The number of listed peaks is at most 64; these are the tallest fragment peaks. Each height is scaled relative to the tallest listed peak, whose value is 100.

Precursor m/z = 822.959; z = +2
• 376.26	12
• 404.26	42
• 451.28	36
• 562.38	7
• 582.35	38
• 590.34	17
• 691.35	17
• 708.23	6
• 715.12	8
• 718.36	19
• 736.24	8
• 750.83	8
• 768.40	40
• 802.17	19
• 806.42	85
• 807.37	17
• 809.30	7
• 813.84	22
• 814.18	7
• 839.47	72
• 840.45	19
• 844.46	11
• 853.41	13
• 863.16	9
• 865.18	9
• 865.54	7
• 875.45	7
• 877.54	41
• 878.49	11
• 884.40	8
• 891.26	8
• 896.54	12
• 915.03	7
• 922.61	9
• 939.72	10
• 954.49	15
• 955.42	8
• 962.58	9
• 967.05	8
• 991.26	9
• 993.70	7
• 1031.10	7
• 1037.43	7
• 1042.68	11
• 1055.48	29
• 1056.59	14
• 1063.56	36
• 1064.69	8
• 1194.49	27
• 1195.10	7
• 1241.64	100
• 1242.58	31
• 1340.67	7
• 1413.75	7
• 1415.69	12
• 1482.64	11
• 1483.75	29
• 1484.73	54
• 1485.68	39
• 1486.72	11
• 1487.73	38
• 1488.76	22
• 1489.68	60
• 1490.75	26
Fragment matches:
451.28 y1
582.35 y2
768.40 y3
839.47 y4
954.49 y5
1055.48 y6
1241.64 y7
404.26 b1
590.34 b2
691.35 b3
806.42 b4
877.54 b5
1063.56 b6
1194.49 b7
1037.43 y6-H2O
376.26 a1
562.38 a2
813.84 precursor-H2O++
807.37 b4 13C
840.45 y4 13C
878.49 b5 13C
955.42 y5 13C
1056.59 y6 13C
1064.69 b6 13C
1242.58 y7 13C
Peptide call: (tmtpro)-VWTDAWMK(tmtpro) (99%)
Chemical formula: C65[13C]14H119N13[15N]4O18S
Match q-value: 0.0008
Observed mass: 1643.903 Da
Peptide ends: one end was not made by the enzyme

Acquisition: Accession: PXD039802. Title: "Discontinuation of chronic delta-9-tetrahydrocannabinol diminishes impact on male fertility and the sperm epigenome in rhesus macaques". Origin (species): Macaca mulatta. The sample: run type: fraction series; material: seminal fluid; mixed conditions: pre-THC, moderate THC, heavy THC and post-discontinuation samples plus pooled reference. Digest: trypsin. The experiment used Orbitrap Fusion as its mass spectrometer. Expect fragment mass errors of up to 0.5 m/z.